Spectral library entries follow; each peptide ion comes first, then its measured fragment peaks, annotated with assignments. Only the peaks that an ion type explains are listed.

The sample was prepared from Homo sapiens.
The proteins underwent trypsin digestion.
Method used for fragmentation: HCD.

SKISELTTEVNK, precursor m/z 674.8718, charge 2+
    (129.103,100) y1-H2O
    (130.087,5) y1-NH3
    (147.113,10) y1
    (198.124,10) b2-H2O
    (216.135,55) b2
    (231.098,3) int(TE)
    (244.130,9) y2-NH3
    (261.156,14) y2
    (311.210,30) b3-H2O
    (312.156,3) int(ISE-H2O)
    (329.219,35) b3
    (330.166,4) int(ISE)
    (360.226,14) y3
    (416.252,4) b4
    (431.214,3) int(SELT)
    (489.268,3) y4
    (527.280,3) b5-H2O
    (545.295,3) b5
    (590.316,13) y5
    (631.351,3) y11^2+
    (691.368,27) y6
    (804.452,19) y7
    (933.493,8) y8
    (1002.517,3) y9-H2O
    (1003.515,3) y9-H2O M+1
    (1020.525,65) y9
    (1088.590,3) b10
    (1133.606,36) y10
Confidence in the match: 99%

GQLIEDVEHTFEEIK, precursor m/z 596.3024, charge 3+
    (102.056,16) immonium E
    (110.072,25) immonium H
    (120.081,54) immonium F
    (129.103,31) y1-H2O
    (130.087,20) y1-NH3
    (147.113,42) y1
    (158.093,10) a2
    (169.061,52) b2-NH3
    (186.088,100) b2
    (260.198,28) y2
    (299.172,21) b3
    (358.163,11) int(IED)
    (566.292,10) y9^2+
    (623.800,8) y10^2+
    (624.307,8) y10^2+ M+1
    (665.358,10) y5
    (679.320,17) y11-H2O^2+
    (688.324,32) y11^2+
    (744.867,30) y12^2+
    (766.400,14) y6
    (801.414,19) y13^2+
    (903.457,17) y7
    (1032.503,12) y8
Confidence in the match: 99%

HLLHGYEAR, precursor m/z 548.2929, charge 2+
    (110.072,36) immonium H
    (175.120,9) y1
    (223.157,50) a2
    (229.131,1) y2-NH3
    (246.158,23) y2
    (251.152,70) b2
    (346.226,31) b3-H2O
    (364.238,14) b3
    (366.678,17) y6^2+
    (423.222,3) y7^2+
    (425.718,1) b7^2+
    (479.763,8) y8^2+
    (487.196,2) int(HGYE)
    (501.299,3) b4
    (538.262,2) y4
    (539.286,6) precursor-H2O^2+
    (595.288,31) y5
    (715.325,3) y6-NH3
    (721.384,2) b6
    (732.348,58) y6
    (845.433,100) y7
    (850.428,6) b7
    (958.514,22) y8
Confidence in the match: 99%

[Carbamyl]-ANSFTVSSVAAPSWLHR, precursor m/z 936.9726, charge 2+
    (175.119,54) y1
    (184.072,7) int(NS-H2O)
    (202.083,5) int(NS)
    (229.093,46) b2
    (231.115,4) int(FT-H2O)
    (249.122,8) int(FT)
    (288.130,19) a3
    (295.152,6) y2-NH3
    (298.115,91) b3-H2O
    (312.179,20) y2
    (316.125,79) b3
    (425.264,5) y3
    (445.181,45) b4-H2O
    (463.195,8) b4
    (546.229,66) b5-H2O
    (564.244,19) b5
    (645.300,47) b6-H2O
    (778.403,10) y6-NH3
    (795.427,87) y6
    (866.462,48) y7
    (1036.570,39) y9
    (1123.597,38) y10
    (1193.613,7) y11-NH3
    (1210.634,100) y11
    (1309.699,41) y12
    (1410.762,34) y13
    (1411.755,36) y13 M+1
Confidence in the match: 99%